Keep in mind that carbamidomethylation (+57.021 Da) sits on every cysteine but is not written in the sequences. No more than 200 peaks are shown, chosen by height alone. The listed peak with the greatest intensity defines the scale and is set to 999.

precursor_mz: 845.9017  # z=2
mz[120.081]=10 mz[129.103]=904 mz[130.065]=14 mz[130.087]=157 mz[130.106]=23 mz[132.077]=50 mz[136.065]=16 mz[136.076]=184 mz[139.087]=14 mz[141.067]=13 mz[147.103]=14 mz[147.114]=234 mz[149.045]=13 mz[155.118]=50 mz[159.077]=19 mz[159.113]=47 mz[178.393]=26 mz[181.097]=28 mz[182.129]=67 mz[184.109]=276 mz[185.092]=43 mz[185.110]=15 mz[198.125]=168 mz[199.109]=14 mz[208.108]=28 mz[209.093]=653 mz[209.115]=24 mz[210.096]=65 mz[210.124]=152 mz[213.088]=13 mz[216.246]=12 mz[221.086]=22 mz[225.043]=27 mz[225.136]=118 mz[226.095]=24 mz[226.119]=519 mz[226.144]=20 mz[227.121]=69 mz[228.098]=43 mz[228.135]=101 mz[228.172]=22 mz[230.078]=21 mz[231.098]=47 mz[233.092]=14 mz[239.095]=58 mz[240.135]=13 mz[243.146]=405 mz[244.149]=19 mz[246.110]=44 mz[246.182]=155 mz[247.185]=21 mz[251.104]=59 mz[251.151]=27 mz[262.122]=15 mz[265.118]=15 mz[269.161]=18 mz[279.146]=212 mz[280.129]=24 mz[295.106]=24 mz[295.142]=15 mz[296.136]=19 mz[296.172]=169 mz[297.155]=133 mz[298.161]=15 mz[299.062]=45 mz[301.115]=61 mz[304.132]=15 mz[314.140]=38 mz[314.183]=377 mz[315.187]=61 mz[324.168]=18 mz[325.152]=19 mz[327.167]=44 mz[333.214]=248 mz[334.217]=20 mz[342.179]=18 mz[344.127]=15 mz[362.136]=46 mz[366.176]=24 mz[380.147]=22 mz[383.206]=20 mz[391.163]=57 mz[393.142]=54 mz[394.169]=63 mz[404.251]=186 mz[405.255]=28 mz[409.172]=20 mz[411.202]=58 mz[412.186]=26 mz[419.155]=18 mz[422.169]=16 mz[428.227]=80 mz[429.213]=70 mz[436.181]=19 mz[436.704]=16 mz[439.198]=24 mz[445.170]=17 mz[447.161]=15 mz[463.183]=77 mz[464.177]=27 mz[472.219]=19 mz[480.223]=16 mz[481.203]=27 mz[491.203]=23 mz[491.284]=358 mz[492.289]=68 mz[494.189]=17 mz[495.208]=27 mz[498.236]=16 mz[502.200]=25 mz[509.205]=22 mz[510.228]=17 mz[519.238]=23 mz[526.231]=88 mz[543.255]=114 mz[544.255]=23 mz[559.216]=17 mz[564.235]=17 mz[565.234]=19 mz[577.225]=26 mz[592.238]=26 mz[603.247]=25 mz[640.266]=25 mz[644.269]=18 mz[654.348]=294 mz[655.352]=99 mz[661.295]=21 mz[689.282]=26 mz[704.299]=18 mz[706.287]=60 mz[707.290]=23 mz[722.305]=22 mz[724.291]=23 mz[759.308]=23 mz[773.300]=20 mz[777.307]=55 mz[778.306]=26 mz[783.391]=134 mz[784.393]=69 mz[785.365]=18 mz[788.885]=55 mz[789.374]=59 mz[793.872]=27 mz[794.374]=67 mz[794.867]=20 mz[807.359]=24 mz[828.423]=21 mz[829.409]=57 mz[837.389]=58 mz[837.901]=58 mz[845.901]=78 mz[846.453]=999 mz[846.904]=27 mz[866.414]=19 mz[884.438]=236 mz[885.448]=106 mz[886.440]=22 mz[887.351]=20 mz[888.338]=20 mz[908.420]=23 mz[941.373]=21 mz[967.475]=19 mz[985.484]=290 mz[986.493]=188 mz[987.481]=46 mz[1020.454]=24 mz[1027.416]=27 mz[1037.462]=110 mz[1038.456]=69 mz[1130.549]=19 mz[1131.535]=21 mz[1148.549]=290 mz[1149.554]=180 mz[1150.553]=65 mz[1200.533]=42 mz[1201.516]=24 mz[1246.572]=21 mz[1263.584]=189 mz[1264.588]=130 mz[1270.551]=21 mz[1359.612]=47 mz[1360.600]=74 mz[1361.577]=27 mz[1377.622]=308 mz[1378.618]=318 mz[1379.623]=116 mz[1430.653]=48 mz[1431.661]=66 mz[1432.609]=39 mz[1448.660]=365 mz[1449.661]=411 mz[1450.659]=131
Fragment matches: [(147.114, "y1 +K"), (246.182, "y2 +V"), (333.214, "y3 +S"), (404.251, "y4 +A"), (491.284, "y5 +S"), (654.348, "y6 +Y"), (783.391, "y7 +E"), (884.438, "y8 +T"), (985.484, "y9 +T"), (1148.549, "y10 +Y"), (1263.584, "y11 +D"), (1377.622, "y12 +N"), (1448.660, "y13 +A"), (788.885, "y14^2+ +K"), (243.146, "b2 +NK"), (314.183, "b3 +A"), (428.227, "b4 +N"), (543.255, "b5 +D"), (807.359, "b7 +YT"), (908.420, "b8 +T"), (1037.462, "b9 +E"), (519.238, "b9^2+"), (1200.533, "b10 +Y"), (129.103, "y1-H2O"), (130.087, "y1-NH3"), (228.172, "y2-H2O"), (967.475, "y9-H2O"), (1130.549, "y10-H2O"), (1131.535, "y10-NH3"), (1359.612, "y12-H2O"), (1360.600, "y12-NH3"), (1430.653, "y13-H2O"), (225.136, "b2-H2O"), (226.119, "b2-NH3"), (296.172, "b3-H2O"), (297.155, "b3-NH3"), (411.202, "b4-NH3"), (526.231, "b5-NH3"), (510.228, "b9-H2O^2+"), (837.389, "parent-NH3^2+"), (845.901, "parent^2+"), (141.067, "int SA-H2O"), (159.077, "int SA"), (213.088, "int TE-H2O"), (228.098, "int SAS-H2O"), (230.078, "int ND"), (231.098, "int TE"), (233.092, "int YS-H2O"), (246.110, "int SAS"), (251.104, "int YS"), (265.118, "int YT"), (301.115, "int AND"), (362.136, "int DYT-H2O"), (380.147, "int DYT"), (393.142, "int NDY"), (409.172, "int YSAS"), (429.213, "int KAND"), (464.177, "int ANDY"), (494.189, "int NDYT"), (495.208, "int YTTE"), (136.076, "Imm-Y"), (130.106, "y1-H2O isotope"), (227.121, "b2-NH3 isotope"), (244.149, "b2 isotope"), (247.185, "y2 isotope"), (298.161, "b3-NH3 isotope"), (315.187, "b3 isotope"), (334.217, "y3 isotope"), (405.255, "y4 isotope"), (492.289, "y5 isotope"), (544.255, "b5 isotope"), (655.352, "y6 isotope"), (784.393, "y7 isotope"), (885.448, "y8 isotope"), (986.493, "y9 isotope"), (1038.456, "b9 isotope"), (1149.554, "y10 isotope"), (1150.553, "y10 2nd isotope"), (1264.588, "y11 isotope"), (1378.618, "y12 isotope"), (1379.623, "y12 2nd isotope"), (1431.661, "y13-H2O isotope"), (1449.661, "y13 isotope"), (1450.659, "y13 2nd isotope")]
Best hit: NKANDYTTEYSASVK
Probability: 0.99
Modified residues: none; Molecular formula: C72H111N19O28; Calculated monoisotopic mass: 1689.7846 Da; Matched intensity: 66%; Precursor neutral mass: 1689.789 Da; Order taken from the database: none

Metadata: Proteolysis was carried out with trypsin. Fragmentation by HCD; spectra measured on Orbitrap Fusion Lumos.